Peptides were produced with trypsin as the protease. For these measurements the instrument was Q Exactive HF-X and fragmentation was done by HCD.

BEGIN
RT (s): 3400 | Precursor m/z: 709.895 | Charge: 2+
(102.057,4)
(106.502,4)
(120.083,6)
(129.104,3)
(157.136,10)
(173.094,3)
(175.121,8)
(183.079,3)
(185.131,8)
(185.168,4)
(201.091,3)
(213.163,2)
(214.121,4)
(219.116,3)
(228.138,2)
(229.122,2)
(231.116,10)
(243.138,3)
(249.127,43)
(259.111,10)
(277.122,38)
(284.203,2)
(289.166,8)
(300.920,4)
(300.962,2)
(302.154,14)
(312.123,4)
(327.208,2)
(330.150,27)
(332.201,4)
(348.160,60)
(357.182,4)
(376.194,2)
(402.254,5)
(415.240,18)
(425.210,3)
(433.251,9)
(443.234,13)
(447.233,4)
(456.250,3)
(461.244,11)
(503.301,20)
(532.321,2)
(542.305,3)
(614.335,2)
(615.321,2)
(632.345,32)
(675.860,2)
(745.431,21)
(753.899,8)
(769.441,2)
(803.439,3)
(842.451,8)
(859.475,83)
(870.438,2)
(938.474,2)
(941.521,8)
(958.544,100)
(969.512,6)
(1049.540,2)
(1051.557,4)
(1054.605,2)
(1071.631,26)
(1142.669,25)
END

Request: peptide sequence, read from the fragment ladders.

With a charge of 2+, the precursor at m/z 709.895 amounts to 1417.775 Da as a neutral molecule.

The y ladder begins at 19.018 (water plus a proton) and is read from the C-terminus:
y1 175.121: +156.103 = R
y2 289.166: +114.045 = N
y3 402.254: +113.088 = L/I
y4 503.301: +101.047 = T
y5 632.345: +129.044 = E
y6 745.431: +113.086 = L/I
y7 859.475: +114.044 = N
y8 958.544: +99.069 = V
y9 1071.631: +113.087 = L/I
y10 1142.669: +71.038 = A
Last y ion to MH+: 276.11 = a gap, perhaps E + F

We read the b series from the N-terminus, starting from a proton (1.007):
b2 277.122: +276.115 = a gap, perhaps E + F
b3 348.160: +71.038 = A
b4 461.244: +113.084 = L/I

Together the steps give {276.115}ALVNLETLNR, with each open stretch written as its mass. Leu and Ile weigh the same, so both are written L.

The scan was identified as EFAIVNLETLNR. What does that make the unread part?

- EF: calculated 276.111, observed 276.115
Calculated mass 1417.757 Da; observed 1417.775 Da.

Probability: 99%
Annotation: 958.544 (y8); 859.475 (y7); 348.160 (b3); 249.127 (a2); 277.122 (b2); 632.345 (y5); 330.150 (b3-H2O); 1071.631 (y9); 1142.669 (y10); 745.431 (y6); 503.301 (y4); 443.234 (b4-H2O); 461.244 (b4); 157.136 (internal-AI-CO); 259.111 (b2-H2O); 433.251 (a4); 175.121 (y1); 289.166 (y2); 941.521 (y8-NH3); 185.131 (internal-AI); 842.451 (y7-NH3); 120.083 (Imm-F); 402.254 (y3); 185.168 (internal-IV-CO); 102.057 (a1); 332.201 (internal-FAI); 214.121 (internal-VN); 357.182 (internal-NLE); 243.138 (internal-LE); 542.305 (b5-H2O); 456.250 (internal-VNLE); 219.116 (internal-FA); 327.208 (internal-IVN); 615.321 (y5-NH3); 614.335 (y5-H2O); 213.163 (internal-IV); 284.203 (internal-AIV); 228.138 (internal-NL); 1054.605 (y9-NH3); 769.441 (b7-H2O)